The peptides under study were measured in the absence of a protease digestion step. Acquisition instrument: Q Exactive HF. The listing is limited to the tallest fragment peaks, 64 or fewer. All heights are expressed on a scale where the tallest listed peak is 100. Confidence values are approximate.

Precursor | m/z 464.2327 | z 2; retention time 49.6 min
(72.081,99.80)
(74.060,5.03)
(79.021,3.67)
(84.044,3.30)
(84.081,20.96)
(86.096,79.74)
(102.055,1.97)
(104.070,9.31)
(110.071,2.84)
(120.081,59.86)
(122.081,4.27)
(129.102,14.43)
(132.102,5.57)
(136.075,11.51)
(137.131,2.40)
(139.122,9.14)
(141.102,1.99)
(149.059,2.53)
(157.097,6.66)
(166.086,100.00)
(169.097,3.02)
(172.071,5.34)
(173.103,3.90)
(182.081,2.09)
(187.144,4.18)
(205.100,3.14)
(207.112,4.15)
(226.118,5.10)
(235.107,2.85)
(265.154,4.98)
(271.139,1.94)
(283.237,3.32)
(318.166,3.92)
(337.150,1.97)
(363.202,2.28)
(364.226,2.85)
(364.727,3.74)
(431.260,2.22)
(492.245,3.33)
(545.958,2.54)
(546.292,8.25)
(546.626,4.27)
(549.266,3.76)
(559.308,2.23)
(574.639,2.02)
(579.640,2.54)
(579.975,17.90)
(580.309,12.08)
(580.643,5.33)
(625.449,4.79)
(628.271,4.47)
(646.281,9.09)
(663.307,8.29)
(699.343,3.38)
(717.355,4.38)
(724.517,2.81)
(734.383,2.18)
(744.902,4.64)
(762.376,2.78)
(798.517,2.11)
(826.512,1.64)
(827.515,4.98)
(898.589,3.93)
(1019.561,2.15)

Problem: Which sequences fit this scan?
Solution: KSFEGNVF
Match confidence: very likely
Other candidates: none

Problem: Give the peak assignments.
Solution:
* 72.081 = immonium V
* 84.044 = immonium E-18
* 84.081 = immonium K-17
* 102.055 = immonium E
* 120.081 = immonium F
* 166.086 = y1
* 172.071 = int GN
* 207.112 = int SF-28
* 235.107 = int SF
* 265.154 = y2
* 271.139 = int GNV
* 363.202 = b3
* 492.245 = b4
* 549.266 = b5
* 646.281 = b6-17
* 663.307 = b6
* 734.383 = a7
* 762.376 = b7

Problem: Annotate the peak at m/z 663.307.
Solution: At m/z 663.307 the ion is b6, which denotes the first 6 residues (KSFEGN), charge 1+.

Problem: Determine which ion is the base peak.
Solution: m/z 166.086 is y1: the last residue (F), charge 1+.